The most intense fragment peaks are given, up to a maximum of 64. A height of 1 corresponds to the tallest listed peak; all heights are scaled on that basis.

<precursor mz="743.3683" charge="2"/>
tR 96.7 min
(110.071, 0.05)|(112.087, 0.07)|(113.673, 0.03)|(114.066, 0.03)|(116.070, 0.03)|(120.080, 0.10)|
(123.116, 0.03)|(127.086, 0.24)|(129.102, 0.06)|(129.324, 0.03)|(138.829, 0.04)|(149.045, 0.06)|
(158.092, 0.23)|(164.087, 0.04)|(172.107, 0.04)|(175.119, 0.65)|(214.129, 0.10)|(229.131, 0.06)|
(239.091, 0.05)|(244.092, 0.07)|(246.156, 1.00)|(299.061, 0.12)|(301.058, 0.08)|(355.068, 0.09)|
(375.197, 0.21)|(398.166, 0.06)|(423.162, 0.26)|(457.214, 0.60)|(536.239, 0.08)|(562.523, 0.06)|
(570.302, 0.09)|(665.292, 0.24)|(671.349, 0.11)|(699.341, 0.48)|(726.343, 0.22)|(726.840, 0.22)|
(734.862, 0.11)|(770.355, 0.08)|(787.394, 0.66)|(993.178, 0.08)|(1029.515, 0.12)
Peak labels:
m/z 175.12: y1 +R
m/z 246.16: y2 +A
m/z 375.20: y3 +E
m/z 787.39: y7
m/z 1029.52: y9 +LE
m/z 214.13: b1 +[Carbamidomethyl]-R
m/z 457.21: b3 +QD
m/z 570.30: b4 +L
m/z 699.34: b5 +E
m/z 158.09: y1-NH3
m/z 229.13: y2-NH3
m/z 671.35: a5
m/z 244.09: QD internal
m/z 112.09: immonium R-NH3
Top hit: [Carbamidomethyl]-RQDLEPSVEEAR
Chance of being right: 90%
Modifications: carbamidomethylation on the N-terminus
Error: +0.1 ppm
Intensity explained: 64%
Backbone bonds with an ion: 7 of 11
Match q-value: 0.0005
Protein match: DNA repair protein RAD52 homolog (RAD52, P43351)
Residues: 193-204
Species: Homo sapiens
Neutral mass: 1484.722 Da

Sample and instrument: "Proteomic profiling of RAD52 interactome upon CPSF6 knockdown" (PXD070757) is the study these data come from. This sample is of Homo sapiens origin. Conditions of this sample: strain: HEK293T; material: cells; genotype: control shRNA; treatment: RAD52-FLAG bait; extract: anti-FLAG immunoprecipitation. The enzyme used for digestion was trypsin. Setup: Q Exactive, HCD.